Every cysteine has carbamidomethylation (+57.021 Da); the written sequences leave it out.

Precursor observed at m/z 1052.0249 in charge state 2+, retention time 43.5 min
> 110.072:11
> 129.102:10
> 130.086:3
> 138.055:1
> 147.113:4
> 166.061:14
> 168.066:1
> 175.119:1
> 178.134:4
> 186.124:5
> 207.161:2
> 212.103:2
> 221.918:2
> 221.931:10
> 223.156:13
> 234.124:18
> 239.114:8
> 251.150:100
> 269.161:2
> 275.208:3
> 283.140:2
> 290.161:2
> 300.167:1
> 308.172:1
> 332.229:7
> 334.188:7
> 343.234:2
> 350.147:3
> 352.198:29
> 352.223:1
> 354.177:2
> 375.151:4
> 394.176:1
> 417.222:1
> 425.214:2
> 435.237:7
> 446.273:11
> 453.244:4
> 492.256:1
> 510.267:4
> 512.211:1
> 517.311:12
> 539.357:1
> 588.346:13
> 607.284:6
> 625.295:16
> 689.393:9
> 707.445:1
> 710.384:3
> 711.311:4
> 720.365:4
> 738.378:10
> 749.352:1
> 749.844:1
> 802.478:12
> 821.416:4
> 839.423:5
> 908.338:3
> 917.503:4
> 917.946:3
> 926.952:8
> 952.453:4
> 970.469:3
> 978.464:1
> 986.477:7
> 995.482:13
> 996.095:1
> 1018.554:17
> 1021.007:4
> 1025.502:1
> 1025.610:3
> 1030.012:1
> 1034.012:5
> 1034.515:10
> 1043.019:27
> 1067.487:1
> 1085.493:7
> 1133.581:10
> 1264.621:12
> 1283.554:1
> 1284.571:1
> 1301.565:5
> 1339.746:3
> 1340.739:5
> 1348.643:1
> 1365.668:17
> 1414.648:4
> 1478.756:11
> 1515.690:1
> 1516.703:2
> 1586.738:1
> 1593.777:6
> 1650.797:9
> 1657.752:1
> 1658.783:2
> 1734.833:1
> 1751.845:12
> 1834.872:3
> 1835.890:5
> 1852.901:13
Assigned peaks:
y1 147.11
y2 275.21
y3 332.23
y4 446.27
y5 517.31
y6 588.35
y7 689.39
y8 802.48
y9 917.50
y10 1018.55
y11 1133.58
y12 1264.62
y13 1365.67
y14 1478.76
y15 1593.78
y16 1650.80
y17 1751.85
y18 1852.90
y18++ 926.95
y19++ 995.48
b2 251.15
b3 352.20
b4 453.24
b5 510.27
b6 625.30
b7 738.38
b8 839.42
b9 970.47
b10 1085.49
b12 1301.57
b13 1414.65
b14 1515.69
b15 1586.74
y1-H2O 129.10
y1-NH3 130.09
y13-NH3 1348.64
y17-NH3 1734.83
y18-H2O 1834.87
y18-H2O++ 917.95
y19-H2O++ 986.48
b3-H2O 334.19
b4-H2O 435.24
b5-H2O 492.26
b6-H2O 607.28
b7-H2O 720.37
b8-H2O 821.42
b9-H2O 952.45
b10-H2O 1067.49
b12-H2O 1283.55
b14-H2O++ 749.35
a2 223.16
a7 710.38
precursor-H2O++ 1043.02
internal GK 186.12
internal HT 239.11
internal NGK 300.17
internal TTGD 375.15
Imm-H 110.07
b14 isotope 1516.70
y18-H2O isotope 1835.89
Proposed sequence: LHTTGDLTMDTDLTAANGKK [near certain]
Share of listed intensity explained: 81%; Cleavages seen: 19 of 19; Protein match: Heat shock 70 kDa protein 12A (HSPA12A, O43301); Order taken from the database: none

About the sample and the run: The specimen is from Homo sapiens. Proteolysis was carried out with trypsin. Tandem mass spectra were obtained by HCD.